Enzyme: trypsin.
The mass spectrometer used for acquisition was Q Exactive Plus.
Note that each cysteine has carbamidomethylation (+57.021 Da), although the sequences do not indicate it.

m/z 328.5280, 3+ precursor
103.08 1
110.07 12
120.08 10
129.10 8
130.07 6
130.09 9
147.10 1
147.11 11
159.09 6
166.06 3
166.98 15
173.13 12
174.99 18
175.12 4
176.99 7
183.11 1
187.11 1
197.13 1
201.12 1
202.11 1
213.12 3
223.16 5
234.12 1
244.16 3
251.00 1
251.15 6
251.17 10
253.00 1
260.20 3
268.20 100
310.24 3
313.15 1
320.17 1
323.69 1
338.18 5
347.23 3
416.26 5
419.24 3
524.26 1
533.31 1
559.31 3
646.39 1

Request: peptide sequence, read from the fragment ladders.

The precursor appears at m/z 328.5280 with charge 3+; its neutral mass is 982.562 Da.

y ladder (C-terminus first), start = water + proton (19.018):
y1 147.11: +128.09 = K
y2 260.20: +113.09 = L/I
y3 347.23: +87.03 = S
y4 533.31: +186.08 = W
y5 646.39: +113.08 = L/I
Delta mass, final y ion to intact peptide (MH+): 337.18 = an unassigned stretch

b-ion ladder, read starting at the N-terminus, from a single proton (1.007):
b2 201.12: +200.11 = maybe L/I + S, or T + V; order not shown
b3 338.18: +137.06 = H

Putting the steps together: {200.11}HLWSLK. This is not a full sequence. L is written for L/I.

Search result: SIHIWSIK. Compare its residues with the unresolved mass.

- SI: calculated 200.116, observed 200.11
Total: 982.560 Da calculated, 982.562 Da from the precursor.

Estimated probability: 99%
Fragment ions: a2 at 173.13, immonium H at 110.07, y1 at 147.11, y1-NH3 at 130.09, y1-H2O at 129.10, immonium W at 159.09, b3 at 338.18, y2 at 260.20, y3 at 347.23, y5 at 646.39, b2 at 201.12, y4 at 533.31, b2-H2O at 183.11, b3-H2O at 320.17, internal HIWS at 524.26